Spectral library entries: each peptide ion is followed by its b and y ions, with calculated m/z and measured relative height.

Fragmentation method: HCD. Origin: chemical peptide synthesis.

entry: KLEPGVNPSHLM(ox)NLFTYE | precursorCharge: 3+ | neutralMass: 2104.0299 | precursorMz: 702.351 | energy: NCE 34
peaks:
148.060  100 [y1] | 242.186  8 [b2] | 311.124  96 [y2] | 371.229  46 [b3] | 412.171  8 [y3] |
525.303  4 [b5] | 530.283  6 [b10++] | 586.825  6 [b11++] | 624.372  12 [b6] | 660.342  18 [b12++] |
717.364  56 [b13++] | 738.414  8 [b7] | 773.906  38 [b14++] | 847.440  14 [b15++] | 897.964  10 [b16++] |
922.499  2 [b9] | 1059.558  4 [b10] | 1172.642  4 [b11]

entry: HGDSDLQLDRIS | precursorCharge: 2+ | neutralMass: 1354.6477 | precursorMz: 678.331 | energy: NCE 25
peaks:
110.071  59 [imm H] | 195.088  49 [b2] | 310.115  28 [b3] | 375.235  33 [y3] | 397.147  7 [b4] |
490.262  14 [y4] | 512.174  43 [b5] | 569.268  44 [b10++] | 603.346  20 [y5] | 609.802  3 [y11++] |
625.258  14 [b6] | 625.810  100 [b11++] | 731.405  20 [y6] | 753.316  18 [b7] | 844.489  51 [y7] |
866.400  15 [b8] | 959.516  14 [y8] | 981.427  29 [b9] | 1046.548  37 [y9] | 1137.528  3 [b10] |
1161.575  51 [y10] | 1218.596  100 [y11]

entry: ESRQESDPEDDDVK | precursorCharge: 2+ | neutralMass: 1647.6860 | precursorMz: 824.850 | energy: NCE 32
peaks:
147.113  22 [y1] | 246.181  36 [y2] | 361.208  10 [y3] | 373.183  4 [b3] | 476.235  10 [y4] |
501.242  2 [b4] | 587.236  2 [b10++] | 591.262  8 [y5] | 630.284  6 [b5] | 702.263  6 [b12++] |
717.316  5 [b6] | 751.797  2 [b13++] | 760.329  13 [y13++] | 817.357  60 [y7] | 832.343  100 [b7] |
929.396  2 [b8] | 932.384  2 [y8] | 1019.416  3 [y9] | 1058.438  7 [b9] | 1173.465  11 [b10] |
1288.492  7 [b11] | 1403.519  30 [b12] | 1502.588  5 [b13]